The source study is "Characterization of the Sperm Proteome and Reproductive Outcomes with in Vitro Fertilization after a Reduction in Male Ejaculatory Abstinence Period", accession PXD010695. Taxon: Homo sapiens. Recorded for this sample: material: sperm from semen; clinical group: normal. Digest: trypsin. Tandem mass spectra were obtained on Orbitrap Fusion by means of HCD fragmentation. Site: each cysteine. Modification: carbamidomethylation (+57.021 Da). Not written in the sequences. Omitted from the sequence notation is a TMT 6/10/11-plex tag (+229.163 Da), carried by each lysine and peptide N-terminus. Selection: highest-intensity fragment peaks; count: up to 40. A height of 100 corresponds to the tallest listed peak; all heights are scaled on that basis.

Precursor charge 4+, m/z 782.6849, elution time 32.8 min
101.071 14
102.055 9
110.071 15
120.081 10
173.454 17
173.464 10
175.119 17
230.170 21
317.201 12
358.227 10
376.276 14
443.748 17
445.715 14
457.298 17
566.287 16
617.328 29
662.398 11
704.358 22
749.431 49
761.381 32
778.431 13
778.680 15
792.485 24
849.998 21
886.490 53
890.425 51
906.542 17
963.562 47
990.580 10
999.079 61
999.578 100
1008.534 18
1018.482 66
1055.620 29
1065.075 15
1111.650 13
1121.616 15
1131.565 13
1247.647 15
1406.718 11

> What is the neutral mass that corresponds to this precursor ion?
A neutral mass of 3126.710 Da follows from (m/z − 1.00728) × 4.

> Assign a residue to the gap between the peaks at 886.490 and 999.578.
They sit 113.088 apart, and that matches leucine or isoleucine (L/I) (residue mass 113.084).

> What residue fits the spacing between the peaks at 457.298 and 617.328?
gap=160.030; residue=cysteine (C) with carbamidomethylation; residue mass=160.031

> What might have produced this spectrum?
{"QVCSGEQLANLDKNILHSFVQLR": "99%"}

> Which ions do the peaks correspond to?
y(1) +R = 175.119 | y(5) = 662.398 | y(6) +S = 749.431 | y(7) +H = 886.490 | y(7)^2+ = 443.748 | y(8) +L = 999.578 | y(11)^2+ +KNI = 792.485 | y(12)^2+ +D = 849.998 | y(13)^2+ +L = 906.542 | y(14)^2+ +N = 963.562 | y(15)^2+ +A = 999.079 | y(16)^2+ +L = 1055.620 | b(1) +Q = 358.227 | b(2) +V = 457.298 | b(3) +C = 617.328 | b(4) +S = 704.358 | b(5) +G = 761.381 | b(6) +E = 890.425 | b(7) +Q = 1018.482 | b(8) +L = 1131.565 | b(14)^2+ = 1008.534 | b(15)^2+ +I = 1065.075 | b(16)^2+ +L = 1121.616 | p-NH3^4+ = 778.431 | Q immonium = 101.071 | E immonium = 102.055 | H immonium = 110.071 | F immonium = 120.081 | whole tag = 230.170 | p-NH3^4+ isotope = 778.680

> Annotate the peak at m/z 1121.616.
The peak at m/z 1121.616 is assigned to b(16)^2+, which represents the first 16 residues (QVCSGEQLANLDKNIL), charge 2+.